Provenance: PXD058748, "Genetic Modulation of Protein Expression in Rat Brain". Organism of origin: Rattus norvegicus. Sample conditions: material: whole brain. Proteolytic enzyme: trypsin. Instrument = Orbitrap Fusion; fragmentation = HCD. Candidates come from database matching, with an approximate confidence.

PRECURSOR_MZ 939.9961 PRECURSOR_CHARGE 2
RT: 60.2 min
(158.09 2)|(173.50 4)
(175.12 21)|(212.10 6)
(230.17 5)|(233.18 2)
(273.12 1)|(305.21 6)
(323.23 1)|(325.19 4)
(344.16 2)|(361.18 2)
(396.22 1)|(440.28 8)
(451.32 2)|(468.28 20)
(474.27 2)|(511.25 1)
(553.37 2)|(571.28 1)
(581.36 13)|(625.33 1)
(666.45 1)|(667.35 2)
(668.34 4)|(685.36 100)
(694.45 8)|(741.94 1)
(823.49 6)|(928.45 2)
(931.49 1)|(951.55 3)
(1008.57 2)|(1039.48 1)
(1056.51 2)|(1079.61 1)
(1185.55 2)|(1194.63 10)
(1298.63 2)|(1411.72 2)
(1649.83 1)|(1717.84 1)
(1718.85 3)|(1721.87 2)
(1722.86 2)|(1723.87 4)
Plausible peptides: {"[TMTpro]-YLLEQGADPNIADR": "firm, 99%"}
Mods: a TMTpro tag on the N-terminus
Bond coverage: 11 of 13
Source protein: Ankyrin repeat domain-containing protein 34A (Ankrd34a, Q5BJT1)
Position in protein: 62-75
Observed mass: 1877.978 Da
Order not fixed by the main ion series: P9-N10, A12-D13
Fragment ions:
y1-17 158.09
y1 175.12
int PN 212.10
y2-17 273.12
cleaved tag 305.21
int PNI 325.19
y3-17 344.16
y3 361.18
int PNIA 396.22
a1 440.28
b1 468.28
y4 474.27
int PNIAD 511.25
a2 553.37
y5-17 571.28
b2 581.36
a3 666.45
y6-18 667.35
y6-17 668.34
y6 685.36
b3 694.45
b4 823.49
y9 928.45
parent-17^2+ 931.49
b5 951.55
b6 1008.57
y10-17 1039.48
y10 1056.51
b7 1079.61
y11 1185.55
b8 1194.63
y12 1298.63
y13 1411.72